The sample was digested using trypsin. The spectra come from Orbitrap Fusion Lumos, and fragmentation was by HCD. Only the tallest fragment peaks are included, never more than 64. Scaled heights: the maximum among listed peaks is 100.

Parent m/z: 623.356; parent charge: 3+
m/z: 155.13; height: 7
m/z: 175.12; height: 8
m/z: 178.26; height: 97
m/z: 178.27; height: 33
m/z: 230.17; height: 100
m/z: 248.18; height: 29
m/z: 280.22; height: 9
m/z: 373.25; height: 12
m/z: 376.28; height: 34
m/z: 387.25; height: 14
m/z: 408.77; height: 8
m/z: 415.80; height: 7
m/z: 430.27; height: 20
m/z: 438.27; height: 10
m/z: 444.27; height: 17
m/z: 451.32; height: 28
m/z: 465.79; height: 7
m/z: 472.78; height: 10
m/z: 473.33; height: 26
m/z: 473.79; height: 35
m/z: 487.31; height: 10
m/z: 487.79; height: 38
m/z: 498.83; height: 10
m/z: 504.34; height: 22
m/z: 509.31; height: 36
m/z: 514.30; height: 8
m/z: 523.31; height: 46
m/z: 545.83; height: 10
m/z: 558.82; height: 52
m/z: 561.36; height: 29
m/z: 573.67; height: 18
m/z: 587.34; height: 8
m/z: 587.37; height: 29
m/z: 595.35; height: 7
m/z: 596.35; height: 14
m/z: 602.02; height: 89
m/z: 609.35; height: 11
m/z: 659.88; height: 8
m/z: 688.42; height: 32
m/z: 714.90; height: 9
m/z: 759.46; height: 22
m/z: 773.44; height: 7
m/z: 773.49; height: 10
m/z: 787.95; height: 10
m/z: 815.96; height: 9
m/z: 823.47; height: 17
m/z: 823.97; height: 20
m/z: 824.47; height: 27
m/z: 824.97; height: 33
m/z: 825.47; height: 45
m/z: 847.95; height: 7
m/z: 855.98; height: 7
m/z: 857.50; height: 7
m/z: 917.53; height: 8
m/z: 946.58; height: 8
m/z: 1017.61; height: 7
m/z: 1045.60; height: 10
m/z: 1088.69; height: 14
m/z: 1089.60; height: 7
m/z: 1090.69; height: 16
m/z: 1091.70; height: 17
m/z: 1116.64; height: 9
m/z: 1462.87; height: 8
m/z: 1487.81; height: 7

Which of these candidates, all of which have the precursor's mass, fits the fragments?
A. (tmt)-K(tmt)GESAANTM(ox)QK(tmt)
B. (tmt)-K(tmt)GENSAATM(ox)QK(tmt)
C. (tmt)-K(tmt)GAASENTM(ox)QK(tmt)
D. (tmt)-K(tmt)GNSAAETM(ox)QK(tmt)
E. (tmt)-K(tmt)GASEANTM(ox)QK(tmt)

The answer is (tmt)-K(tmt)GENSAATM(ox)QK(tmt), option B.

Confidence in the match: 99%
What each peak is:
230.17,whole tag
376.28,y1
387.25,b3²⁺
444.27,b4²⁺
487.31,y2-NH3
487.79,b5²⁺
504.34,y2
514.30,b6-H2O²⁺
523.31,b6²⁺
558.82,b7²⁺
587.37,y3-CH4SO
602.02,p-CH4SO³⁺
609.35,b8²⁺
688.42,y4-CH4SO
759.46,y5-CH4SO
773.49,b3
917.53,y7-CH4SO
1017.61,a6
1045.60,b6
1116.64,b7